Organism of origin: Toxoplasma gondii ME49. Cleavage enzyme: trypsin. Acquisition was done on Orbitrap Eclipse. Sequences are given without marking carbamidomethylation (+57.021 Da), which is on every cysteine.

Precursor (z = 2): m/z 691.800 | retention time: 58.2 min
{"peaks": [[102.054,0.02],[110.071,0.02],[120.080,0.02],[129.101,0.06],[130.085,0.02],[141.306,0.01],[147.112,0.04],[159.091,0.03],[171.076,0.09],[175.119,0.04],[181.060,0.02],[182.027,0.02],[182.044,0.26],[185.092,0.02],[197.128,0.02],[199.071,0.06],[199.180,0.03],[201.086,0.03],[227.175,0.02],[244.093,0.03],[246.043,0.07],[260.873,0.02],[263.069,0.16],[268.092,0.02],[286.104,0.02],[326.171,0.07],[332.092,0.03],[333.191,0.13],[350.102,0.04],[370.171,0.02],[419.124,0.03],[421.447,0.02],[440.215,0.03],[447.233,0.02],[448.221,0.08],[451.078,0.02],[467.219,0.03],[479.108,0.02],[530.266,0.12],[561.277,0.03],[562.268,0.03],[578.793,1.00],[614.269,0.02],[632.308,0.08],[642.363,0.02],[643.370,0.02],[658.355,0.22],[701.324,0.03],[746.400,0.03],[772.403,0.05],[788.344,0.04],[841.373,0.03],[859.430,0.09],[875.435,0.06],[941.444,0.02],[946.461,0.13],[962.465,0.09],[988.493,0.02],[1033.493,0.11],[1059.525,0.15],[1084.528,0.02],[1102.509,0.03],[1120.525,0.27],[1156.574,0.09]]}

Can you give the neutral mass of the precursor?
1381.585 Da, obtained as 2 × (m/z − 1.00728).

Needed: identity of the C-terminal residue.
Lysine, written K.

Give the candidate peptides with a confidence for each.
DM[+15.9949]SSSSNPLDWK (0.99)

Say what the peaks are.
y1+ = 147.11, y2+ = 333.19, y3+ = 448.22, y5+ = 658.36, y6+ = 772.40, y7+ = 859.43, y8+ = 946.46, y9+ = 1033.49, y10+ = 1120.53, b2+ = 263.07, b3+ = 350.10, y1-H2O+ = 129.10, y1-NH3+ = 130.09, y10-H2O+ = 1102.51, b2-CH4SO+ = 199.07, b3-CH4SO+ = 286.10, b3-H2O+ = 332.09, b4-H2O+ = 419.12, internal PLD = 326.17, internal NPLD = 440.22, immonium W = 159.09
Probable co-eluting peptide: LIPPSGQPSLSMR/2 at m/z 691.88, with y1+ = 175.12, b2+ = 227.18, y8+ = 875.44, y9+ = 962.47, y10+ = 1059.53, y11+ = 1156.57